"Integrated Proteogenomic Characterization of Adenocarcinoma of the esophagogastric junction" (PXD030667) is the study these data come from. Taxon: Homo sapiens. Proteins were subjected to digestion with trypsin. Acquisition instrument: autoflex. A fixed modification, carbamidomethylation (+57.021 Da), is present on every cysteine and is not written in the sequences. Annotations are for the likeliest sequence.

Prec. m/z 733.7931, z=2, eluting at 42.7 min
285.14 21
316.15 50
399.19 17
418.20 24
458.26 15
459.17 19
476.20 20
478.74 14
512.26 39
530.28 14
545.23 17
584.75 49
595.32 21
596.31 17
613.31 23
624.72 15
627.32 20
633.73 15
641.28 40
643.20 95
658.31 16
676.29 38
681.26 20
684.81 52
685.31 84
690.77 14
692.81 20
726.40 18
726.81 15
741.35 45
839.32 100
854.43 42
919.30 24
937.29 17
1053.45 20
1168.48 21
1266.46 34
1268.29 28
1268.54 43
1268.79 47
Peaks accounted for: 476.20 = y4, 643.20 = y5 +S(ph), 937.29 = y7 +T(ph)L, 1266.46 = y10 +DTI, 633.73 = y10^2, 316.15 = b3 +SLD, 530.28 = b5 +TI, 545.23 = y5-H3PO4, 658.31 = y6-H3PO4, 839.32 = y7-H3PO4, 1053.45 = y9-H3PO4, 1168.48 = y10-H3PO4, 584.75 = y10-H3PO4^2, 624.72 = y10-H2O^2, 641.28 = y11-H3PO4^2, 681.26 = y11-H2O^2, 399.19 = b4-H2O, 512.26 = b5-H2O, 613.31 = b6-H3PO4, 726.40 = b7-H3PO4, 684.81 = precursor-H3PO4^2, 685.31 = precursor-H3PO4^2 13C
Candidate: SLDTIT(ph)LS(ph)GDER (95%)
Modified residues: phosphorylation on T6 and phosphorylation on S8
Elemental formula: C53H93N15O29P2
Monoisotopic mass: 1465.5739 Da
Explained intensity: 62%
Protein: Tandem C2 domains nuclear protein (TC2N, Q8N9U0)
Residues: 211-222
Organism: Homo sapiens
Stretches of unproven order: S1-L2, T4-I5, T6-L7, G9-R12